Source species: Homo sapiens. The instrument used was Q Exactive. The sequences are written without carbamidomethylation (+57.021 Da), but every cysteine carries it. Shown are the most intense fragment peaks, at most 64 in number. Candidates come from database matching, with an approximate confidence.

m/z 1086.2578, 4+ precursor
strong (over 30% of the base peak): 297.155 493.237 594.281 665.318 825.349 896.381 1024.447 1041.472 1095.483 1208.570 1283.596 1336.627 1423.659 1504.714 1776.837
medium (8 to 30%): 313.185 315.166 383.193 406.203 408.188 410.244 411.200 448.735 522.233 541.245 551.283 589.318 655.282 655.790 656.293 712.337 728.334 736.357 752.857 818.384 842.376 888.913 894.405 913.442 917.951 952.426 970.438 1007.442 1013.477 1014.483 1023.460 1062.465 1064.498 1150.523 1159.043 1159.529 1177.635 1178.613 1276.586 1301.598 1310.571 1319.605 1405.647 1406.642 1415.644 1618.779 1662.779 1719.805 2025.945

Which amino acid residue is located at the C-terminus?
Arginine, i.e. R.

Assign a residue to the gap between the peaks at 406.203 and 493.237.
The distance between the peaks is 87.034, which fits the residue mass of serine (S), 87.032.

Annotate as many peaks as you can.
297.155 int(QAP) | 313.185 int(AQL) | 315.166 int(VSQ) | 383.193 int(PGDL) | 406.203 y4 | 408.188 int(PFY) | 410.244 int(PAQL) | 411.200 int(NQAP) | 493.237 y5 | 522.233 int(PFYN) | 541.245 int(PPSGAM) | 551.283 int(PGDLPA) | 594.281 y6 | 655.790 b12(2+) | 656.293 b12(2+) 13C | 665.318 y7 | 712.337 b13(2+) | 728.334 b6 | 752.857 y15(2+) | 825.349 y8 | 842.376 b7 | 888.913 b18(2+) | 896.381 y9 | 952.426 b8-H2O | 970.438 b8 | 1013.477 y19(2+) | 1023.460 b9-H2O | 1024.447 y10 | 1041.472 b9 | 1095.483 y11 | 1150.523 b24-NH3(2+) | 1159.043 b24(2+) | 1159.529 b24(2+) 13C | 1208.570 y12 | 1283.596 y25(2+) | 1310.571 b12 | 1319.605 y13-NH3 | 1336.627 y13 | 1405.647 b13-H2O | 1406.642 b13-NH3 | 1423.659 b13 | 1504.714 y15 | 1662.779 b16 | 1719.805 b17 | 1776.837 b18 | 2025.945 y19

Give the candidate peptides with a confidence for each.
1. EVSQHFNQAPGDLPAAGGPPSGAMPFYNPAQLAQACATSGSSR [confident, 99%]

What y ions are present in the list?
y4, y5, y6, y7, y8, y9, y10, y11, y12, y13, y15, y19 and y25.